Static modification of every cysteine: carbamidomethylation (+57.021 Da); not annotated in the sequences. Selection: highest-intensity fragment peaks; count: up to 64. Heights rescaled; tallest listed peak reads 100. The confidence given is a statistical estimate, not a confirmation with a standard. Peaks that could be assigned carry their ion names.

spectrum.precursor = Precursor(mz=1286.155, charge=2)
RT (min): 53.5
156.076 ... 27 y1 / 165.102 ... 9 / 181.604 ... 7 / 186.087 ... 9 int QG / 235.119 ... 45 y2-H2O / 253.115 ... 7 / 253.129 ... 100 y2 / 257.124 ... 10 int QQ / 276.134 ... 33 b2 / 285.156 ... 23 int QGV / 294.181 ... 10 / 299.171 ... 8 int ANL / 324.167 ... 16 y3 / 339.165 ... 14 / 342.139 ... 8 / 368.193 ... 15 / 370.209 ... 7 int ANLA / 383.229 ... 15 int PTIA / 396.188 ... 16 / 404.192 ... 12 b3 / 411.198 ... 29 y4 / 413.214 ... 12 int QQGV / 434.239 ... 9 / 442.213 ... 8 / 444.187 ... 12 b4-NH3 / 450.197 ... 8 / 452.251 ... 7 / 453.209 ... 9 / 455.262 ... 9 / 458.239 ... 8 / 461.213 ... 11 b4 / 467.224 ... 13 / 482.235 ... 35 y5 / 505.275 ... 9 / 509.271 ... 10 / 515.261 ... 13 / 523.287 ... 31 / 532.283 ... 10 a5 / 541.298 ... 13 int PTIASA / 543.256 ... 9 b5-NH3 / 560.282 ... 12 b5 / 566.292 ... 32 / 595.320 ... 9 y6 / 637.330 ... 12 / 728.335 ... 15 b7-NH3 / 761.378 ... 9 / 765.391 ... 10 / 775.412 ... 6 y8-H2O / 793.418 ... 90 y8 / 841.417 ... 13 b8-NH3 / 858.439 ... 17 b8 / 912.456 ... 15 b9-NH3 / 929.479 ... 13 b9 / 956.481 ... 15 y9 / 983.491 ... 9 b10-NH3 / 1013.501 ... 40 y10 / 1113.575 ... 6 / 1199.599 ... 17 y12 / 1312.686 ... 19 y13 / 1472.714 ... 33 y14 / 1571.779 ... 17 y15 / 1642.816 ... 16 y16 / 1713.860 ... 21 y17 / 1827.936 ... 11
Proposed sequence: FQQGVANLAAVCLSVGYPTIASAPH
ID confidence: near certain, 99%
Modified residues: only the fixed ones | Elemental formula: C115H179N31O34S | Bond coverage: 19 of 24 | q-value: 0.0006 | From protein: Large ribosomal subunit protein uL10 (RpLP0, P19889) | Location: 215-239 | Precursor neutral mass: 2570.295 Da | Termini: one end was not made by the enzyme

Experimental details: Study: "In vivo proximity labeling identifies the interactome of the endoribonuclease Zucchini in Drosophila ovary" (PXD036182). Organism: Drosophila melanogaster. Sample conditions: material: ovary; extract: streptavidin-enriched biotinylated peptides. Protease used: trypsin. Spectra from Orbitrap Eclipse, fragmentation method HCD.